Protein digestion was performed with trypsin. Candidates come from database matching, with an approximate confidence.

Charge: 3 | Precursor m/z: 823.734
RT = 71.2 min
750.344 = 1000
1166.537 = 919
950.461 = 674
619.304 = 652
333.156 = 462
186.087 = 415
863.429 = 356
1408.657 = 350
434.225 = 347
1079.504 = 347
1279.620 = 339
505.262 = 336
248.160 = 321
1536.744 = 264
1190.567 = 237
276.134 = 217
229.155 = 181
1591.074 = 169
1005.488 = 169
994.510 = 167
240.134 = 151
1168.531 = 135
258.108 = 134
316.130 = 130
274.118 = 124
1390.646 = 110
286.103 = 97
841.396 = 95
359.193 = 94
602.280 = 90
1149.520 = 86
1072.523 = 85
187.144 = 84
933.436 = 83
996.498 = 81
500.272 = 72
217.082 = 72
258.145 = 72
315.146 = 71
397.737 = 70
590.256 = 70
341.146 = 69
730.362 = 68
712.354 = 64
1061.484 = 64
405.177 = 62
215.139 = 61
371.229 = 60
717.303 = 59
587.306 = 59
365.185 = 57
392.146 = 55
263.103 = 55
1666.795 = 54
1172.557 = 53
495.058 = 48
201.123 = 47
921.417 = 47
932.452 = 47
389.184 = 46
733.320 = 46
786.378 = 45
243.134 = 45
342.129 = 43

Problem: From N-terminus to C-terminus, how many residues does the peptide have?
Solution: Residue count: 22.

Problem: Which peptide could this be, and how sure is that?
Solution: NAFQETLEKELSESLMNAGETK
How sure: 0.99

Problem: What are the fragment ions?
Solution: 750.344 is y7, 1166.537 is y11, 950.461 is y9, 619.304 is y6, 333.156 is b3, 186.087 is b2, 863.429 is y8, 1408.657 is y13, 434.225 is y4, 1079.504 is y10, 1279.620 is y12, 505.262 is y5, 248.160 is y2, 1536.744 is y14, 1190.567 is b10, 276.134 is int FQ, 240.134 is int EK-18, 258.108 is int QE, 316.130 is b3-17, 1390.646 is y13-18, 359.193 is y3-18, 602.280 is y6-17, 187.144 is int TL-28, 933.436 is b8, 500.272 is int LEKE, 217.082 is int SE, 258.145 is int EK, 315.146 is b3-18, 590.256 is b5, 1061.484 is y10-18, 405.177 is int FQE, 215.139 is int TL, 371.229 is int LEK, 1172.557 is b10-18, 201.123 is int LS, 932.452 is y9-18, 733.320 is y7-17, 786.378 is b7-18, 243.134 is int LE

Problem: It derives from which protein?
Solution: Protein transport protein sec16 (A0A5K4FBX4), residues 431 to 452 (other genes whose proteins hold it: 1).

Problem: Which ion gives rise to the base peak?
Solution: m/z 750.344 is labelled y7, which refers to the last 7 residues (MNAGETK), charge 1+.

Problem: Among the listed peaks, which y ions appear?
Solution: y2, y4, y5, y6, y7, y8, y9, y10, y11, y12, y13 and y14.